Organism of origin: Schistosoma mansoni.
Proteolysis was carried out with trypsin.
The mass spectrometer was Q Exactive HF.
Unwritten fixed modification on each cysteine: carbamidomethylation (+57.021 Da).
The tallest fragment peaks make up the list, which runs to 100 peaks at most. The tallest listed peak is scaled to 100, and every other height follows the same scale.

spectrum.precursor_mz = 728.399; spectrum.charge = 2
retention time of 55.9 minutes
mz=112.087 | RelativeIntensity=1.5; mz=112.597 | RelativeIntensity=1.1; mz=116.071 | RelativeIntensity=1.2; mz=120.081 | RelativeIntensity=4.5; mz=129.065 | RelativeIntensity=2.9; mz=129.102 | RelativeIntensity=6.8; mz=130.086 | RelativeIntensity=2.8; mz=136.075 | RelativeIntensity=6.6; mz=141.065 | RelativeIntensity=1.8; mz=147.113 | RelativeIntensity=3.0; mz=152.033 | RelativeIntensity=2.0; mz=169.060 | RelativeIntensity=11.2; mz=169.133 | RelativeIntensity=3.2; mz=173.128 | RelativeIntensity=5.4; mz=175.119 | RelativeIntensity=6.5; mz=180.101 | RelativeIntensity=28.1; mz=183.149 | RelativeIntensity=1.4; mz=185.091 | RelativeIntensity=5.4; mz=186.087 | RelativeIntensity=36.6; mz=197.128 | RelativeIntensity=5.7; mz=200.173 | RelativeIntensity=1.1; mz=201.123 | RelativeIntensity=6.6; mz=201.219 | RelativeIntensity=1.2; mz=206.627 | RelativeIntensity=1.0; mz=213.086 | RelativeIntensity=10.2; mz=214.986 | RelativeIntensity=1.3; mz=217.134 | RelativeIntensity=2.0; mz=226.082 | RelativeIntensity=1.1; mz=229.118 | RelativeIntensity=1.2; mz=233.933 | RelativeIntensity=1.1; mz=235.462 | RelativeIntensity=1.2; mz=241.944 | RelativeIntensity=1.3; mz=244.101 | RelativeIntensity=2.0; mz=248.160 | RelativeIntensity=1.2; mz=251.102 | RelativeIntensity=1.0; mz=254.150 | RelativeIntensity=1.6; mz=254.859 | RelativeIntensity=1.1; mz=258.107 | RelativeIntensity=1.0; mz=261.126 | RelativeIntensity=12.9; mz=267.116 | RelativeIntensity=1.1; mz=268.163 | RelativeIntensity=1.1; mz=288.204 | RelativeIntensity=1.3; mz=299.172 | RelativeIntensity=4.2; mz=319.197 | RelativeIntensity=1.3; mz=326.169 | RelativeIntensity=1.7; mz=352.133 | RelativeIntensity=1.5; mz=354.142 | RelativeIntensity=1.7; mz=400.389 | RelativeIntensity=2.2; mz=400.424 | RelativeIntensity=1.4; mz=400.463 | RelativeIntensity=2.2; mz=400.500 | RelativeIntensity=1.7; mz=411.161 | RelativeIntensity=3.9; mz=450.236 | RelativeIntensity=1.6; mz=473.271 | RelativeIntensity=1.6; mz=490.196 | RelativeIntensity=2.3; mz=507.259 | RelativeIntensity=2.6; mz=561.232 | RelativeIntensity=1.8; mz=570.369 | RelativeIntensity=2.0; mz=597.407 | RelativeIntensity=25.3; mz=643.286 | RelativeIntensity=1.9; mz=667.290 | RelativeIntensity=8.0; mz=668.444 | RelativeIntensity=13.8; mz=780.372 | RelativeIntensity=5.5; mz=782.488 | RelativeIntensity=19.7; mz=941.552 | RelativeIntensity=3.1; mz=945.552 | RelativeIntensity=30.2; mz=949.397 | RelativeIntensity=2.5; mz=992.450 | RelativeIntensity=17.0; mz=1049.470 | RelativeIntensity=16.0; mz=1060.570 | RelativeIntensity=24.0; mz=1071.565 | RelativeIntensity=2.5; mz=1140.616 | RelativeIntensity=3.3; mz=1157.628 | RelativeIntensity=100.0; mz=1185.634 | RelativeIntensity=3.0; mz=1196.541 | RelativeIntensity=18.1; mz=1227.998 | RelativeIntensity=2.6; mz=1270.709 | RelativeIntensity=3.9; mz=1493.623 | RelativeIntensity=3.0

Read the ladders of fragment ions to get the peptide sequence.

In neutral form, the 2+ precursor at m/z 728.399 has a mass of 1454.783 Da.

Here is the y series, read from the C-terminus and starting from water plus a proton (19.018):
y1 175.119: +156.101 = R
y2 288.204: +113.085 = L/I
y? 597.407: +309.203 = residues left unassigned
y? 668.444: +71.037 = A
y? 782.488: +114.044 = N
y? 945.552: +163.064 = Y
y? 1060.570: +115.018 = D
y? 1157.628: +97.058 = P
y? 1270.709: +113.081 = L/I
MH+ exceeds the last y ion by 185.08, corresponding to a gap (could be A + N, or G + Q, in either order)

Start at 1.007 (a proton) and follow the b series from the N-terminus:
b2 186.087: +185.080 = a gap (could be A + N, or G + Q, in either order)
b3 299.172: +113.085 = L/I

Result: [185.080]LPDYNA[309.203]LR, incomplete where a mass is shown. Any L could be I.

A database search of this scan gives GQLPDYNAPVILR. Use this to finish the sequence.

GQ accounts for the 185.080 gap (calc. 185.080).
PVI accounts for the 309.203 gap (calc. 309.205).
Its calculated mass is 1454.788 Da, and the precursor gives 1454.783.

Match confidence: 99%
Labelled peaks: 175.119 (y1) | 288.204 (y2) | 597.407 (y5) | 668.444 (y6) | 782.488 (y7) | 945.552 (y8) | 473.271 (y8²⁺) | 1060.570 (y9) | 1157.628 (y10) | 1270.709 (y11) | 186.087 (b2) | 299.172 (b3) | 1140.616 (y10-NH3) | 169.060 (b2-NH3) | 169.133 (PV-CO internal) | 185.091 (PD-CO internal) | 197.128 (PV internal) | 213.086 (PD internal) | 268.163 (APV internal) | 326.169 (LPD internal) | 490.196 (PDYN internal) | 561.232 (PDYNA internal) | 112.087 (R-NH3 immonium) | 136.075 (Y immonium)
Apparently also in the isolation window: IM[+15.9949]FGPDICGMATK [z=2] - 147.113 (y1) | 248.160 (y2) | 261.126 (b2) | 319.197 (y3) | 450.236 (y4) | 507.259 (y5) | 667.290 (y6) | 780.372 (y7) | 992.450 (y9) | 1049.470 (y10) | 1196.541 (y11)